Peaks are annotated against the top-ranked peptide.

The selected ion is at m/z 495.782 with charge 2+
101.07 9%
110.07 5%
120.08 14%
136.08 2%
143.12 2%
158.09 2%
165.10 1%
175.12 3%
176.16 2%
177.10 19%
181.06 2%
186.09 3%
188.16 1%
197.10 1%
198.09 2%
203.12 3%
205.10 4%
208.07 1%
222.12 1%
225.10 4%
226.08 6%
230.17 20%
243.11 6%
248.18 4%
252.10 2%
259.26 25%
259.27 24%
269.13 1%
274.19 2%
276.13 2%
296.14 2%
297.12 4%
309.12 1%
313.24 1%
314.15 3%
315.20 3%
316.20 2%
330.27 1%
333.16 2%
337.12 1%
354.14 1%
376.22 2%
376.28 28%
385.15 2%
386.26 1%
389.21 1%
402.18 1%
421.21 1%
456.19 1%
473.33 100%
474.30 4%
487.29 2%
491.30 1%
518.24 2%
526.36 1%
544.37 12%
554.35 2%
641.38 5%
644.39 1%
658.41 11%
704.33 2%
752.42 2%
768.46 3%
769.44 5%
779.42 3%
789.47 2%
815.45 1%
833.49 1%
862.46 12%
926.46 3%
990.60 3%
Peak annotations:
473.33 → y2
376.28 → y1
230.17 → whole tag
177.10 → a2
120.08 → Imm-F
544.37 → y3
658.41 → y4
101.07 → Imm-Q
243.11 → internal-QN
641.38 → y4-17
769.44 → y5-17
205.10 → b2
186.09 → internal-NA
314.15 → internal-QNA
276.13 → internal-FQ
333.16 → b3
518.24 → b5
158.09 → internal-NA-28
526.36 → y3-18
Candidate sequences:
  GFQNAPK[+229.1629], 98%
Theoretical neutral mass: 989.5497 Da
Bonds covered: 5 of 6
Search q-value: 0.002
Species: Bacillus subtilis
Neutral mass: 989.549 Da
Order not fixed by the main ion series: G1-F2

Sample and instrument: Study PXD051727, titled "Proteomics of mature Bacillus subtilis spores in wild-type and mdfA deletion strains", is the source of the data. The specimen is from Bacillus subtilis PY79. Sample conditions: strain: PY79; material: mature spores; extract: high pH reversed-phase peptide fraction; fraction: 3. Protease for the digest: trypsin. Measured on Orbitrap Fusion.